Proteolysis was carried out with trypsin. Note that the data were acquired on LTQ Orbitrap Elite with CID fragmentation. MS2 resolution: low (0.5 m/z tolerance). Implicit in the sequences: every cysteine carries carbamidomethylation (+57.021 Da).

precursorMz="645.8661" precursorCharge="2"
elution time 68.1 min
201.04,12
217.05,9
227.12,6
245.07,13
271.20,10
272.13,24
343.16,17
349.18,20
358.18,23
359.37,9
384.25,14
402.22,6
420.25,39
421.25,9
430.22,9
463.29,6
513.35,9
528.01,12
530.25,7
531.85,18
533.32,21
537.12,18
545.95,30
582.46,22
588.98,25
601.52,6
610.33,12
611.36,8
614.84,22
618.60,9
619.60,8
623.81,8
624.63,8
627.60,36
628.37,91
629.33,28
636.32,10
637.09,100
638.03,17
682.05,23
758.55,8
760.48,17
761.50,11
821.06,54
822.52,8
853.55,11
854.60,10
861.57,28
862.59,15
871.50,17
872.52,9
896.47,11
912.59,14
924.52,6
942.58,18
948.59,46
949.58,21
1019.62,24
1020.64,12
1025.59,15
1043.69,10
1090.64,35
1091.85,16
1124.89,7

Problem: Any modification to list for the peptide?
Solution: No, none to report.

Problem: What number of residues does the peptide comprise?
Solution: Length: 13 residues.

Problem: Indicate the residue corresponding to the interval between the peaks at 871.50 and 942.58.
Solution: For a gap of 71.08, the match is alanine (A), with residue mass 71.04.

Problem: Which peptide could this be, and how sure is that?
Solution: SLAASTNLLATTK
Match probability: 99%
Close rivals: -

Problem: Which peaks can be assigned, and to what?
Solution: 349.18 is y3 | 420.25 is y4 | 533.32 is y5 | 760.48 is y7 | 861.57 is y8 | 948.59 is y9 | 1019.62 is y10 | 1090.64 is y11 | 545.95 is y11++ | 201.04 is b2 | 272.13 is b3 | 343.16 is b4 | 430.22 is b5 | 758.55 is b8 | 871.50 is b9 | 942.58 is b10 | 1043.69 is b11 | 513.35 is b6-H2O | 853.55 is b9-H2O | 924.52 is b10-H2O | 1025.59 is b11-H2O | 637.09 is parent-H2O++ | 421.25 is y4 iso1 | 761.50 is y7 iso1 | 862.59 is y8 iso1 | 872.52 is b9 iso1 | 949.58 is y9 iso1 | 1020.64 is y10 iso1

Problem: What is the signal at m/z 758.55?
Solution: Identity of m/z 758.55: b8 - the first 8 residues (SLAASTNL), charge 1+.